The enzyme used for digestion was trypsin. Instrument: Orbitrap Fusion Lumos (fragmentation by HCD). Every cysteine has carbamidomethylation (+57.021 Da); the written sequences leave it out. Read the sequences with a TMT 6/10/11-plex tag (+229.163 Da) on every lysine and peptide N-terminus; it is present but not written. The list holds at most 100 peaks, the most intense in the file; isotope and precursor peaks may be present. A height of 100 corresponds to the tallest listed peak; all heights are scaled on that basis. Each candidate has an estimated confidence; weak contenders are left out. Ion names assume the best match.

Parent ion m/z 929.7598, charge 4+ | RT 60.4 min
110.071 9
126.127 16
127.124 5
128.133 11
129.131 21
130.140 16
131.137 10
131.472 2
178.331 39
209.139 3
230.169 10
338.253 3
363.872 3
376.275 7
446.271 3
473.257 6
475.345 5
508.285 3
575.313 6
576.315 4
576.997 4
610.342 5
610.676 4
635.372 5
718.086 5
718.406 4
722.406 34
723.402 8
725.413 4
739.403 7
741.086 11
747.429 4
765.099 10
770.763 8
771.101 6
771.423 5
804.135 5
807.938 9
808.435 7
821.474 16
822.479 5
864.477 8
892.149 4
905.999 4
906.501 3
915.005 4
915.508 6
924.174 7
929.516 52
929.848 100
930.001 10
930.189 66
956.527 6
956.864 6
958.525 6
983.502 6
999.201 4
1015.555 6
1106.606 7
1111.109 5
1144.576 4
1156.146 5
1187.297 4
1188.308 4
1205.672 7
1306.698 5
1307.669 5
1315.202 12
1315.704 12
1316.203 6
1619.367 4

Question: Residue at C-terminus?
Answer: That is lysine (K).

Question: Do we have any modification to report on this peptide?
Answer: No.

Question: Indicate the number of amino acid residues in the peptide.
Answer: Residues: 28.

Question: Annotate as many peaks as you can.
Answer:
722.406  y4
129.131  tag reporter
821.474  y5
126.127  tag reporter
130.140  tag reporter
128.133  tag reporter
131.137  tag reporter
230.169  whole tag
110.071  Imm-H
807.938  b11²⁺
770.763  b18³⁺
864.477  b12²⁺
739.403  b10²⁺
376.275  y1
808.435  b11²⁺ M+1
915.508  b13²⁺ M+1
1015.555  y7
983.502  b8
473.257  b3
958.525  y6
771.101  b18³⁺ M+1
475.345  y2
127.124  tag reporter
771.423  b6
610.342  b13³⁺
822.479  y5 M+1
718.086  b16³⁺
635.372  y3
1307.669  y9
1111.109  b17-H2O²⁺
1144.576  y8
915.005  b13²⁺
610.676  b13³⁺ M+1
905.999  b13-H2O²⁺
508.285  y7²⁺
906.501  b13-H2O²⁺ M+1

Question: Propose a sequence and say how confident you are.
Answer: GADINAPDKHHITPLLSAVYEGHVSCVK [very strong]

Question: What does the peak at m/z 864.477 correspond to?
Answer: m/z 864.477 is identified as b12²⁺, representing the first 12 residues (GADINAPDKHHI), charge 2+.

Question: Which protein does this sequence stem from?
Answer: Myotrophin (MTPN, P58546), residues 58 to 85.

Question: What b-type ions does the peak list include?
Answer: b3, b6, b8, b10, b11, b12, b13, b16 and b18.